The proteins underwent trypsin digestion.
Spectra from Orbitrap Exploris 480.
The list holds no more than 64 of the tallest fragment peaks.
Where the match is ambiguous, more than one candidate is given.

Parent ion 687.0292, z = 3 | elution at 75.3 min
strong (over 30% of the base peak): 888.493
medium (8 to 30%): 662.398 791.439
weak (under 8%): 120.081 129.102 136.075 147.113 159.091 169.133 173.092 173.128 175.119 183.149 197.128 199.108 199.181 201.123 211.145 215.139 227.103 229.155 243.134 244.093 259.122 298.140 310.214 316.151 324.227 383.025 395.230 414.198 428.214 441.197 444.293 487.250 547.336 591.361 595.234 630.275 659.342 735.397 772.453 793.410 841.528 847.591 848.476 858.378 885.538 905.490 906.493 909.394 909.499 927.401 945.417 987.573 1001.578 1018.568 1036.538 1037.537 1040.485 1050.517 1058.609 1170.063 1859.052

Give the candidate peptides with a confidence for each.
LENGESLDSLLPEAFAVVR
Est. probability: 0.99
Other possibilities: none found

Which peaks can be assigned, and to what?
y1 +R at 175.119; y4 +AVV at 444.293; y5 +F at 591.361; y6 +A at 662.398; y7 +E at 791.439; y8 +P at 888.493; y9 +L at 1001.578; b2 +LE at 243.134; b4 +NG at 414.198; b6 +ES at 630.275; b8 +LD at 858.378; b9 +S at 945.417; b9-H2O at 927.401; b10-H2O at 1040.485; a2 at 215.139; int. SL-CO at 173.128; int. LP-CO at 183.149; int. PE-CO at 199.108; int. SL at 201.123; int. LP at 211.145; int. PE at 227.103; int. EN at 244.093; int. PEA at 298.140; int. SLD at 316.151; int. LLP at 324.227; immonium F at 120.081

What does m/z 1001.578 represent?
At m/z 1001.578: y9, corresponding to the last 9 residues (LPEAFAVVR), charge 1+.

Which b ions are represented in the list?
b2, b4, b6, b8 and b9.

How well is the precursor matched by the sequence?
Calculation gives m/z 687.0284, hence an error of +1.2 ppm.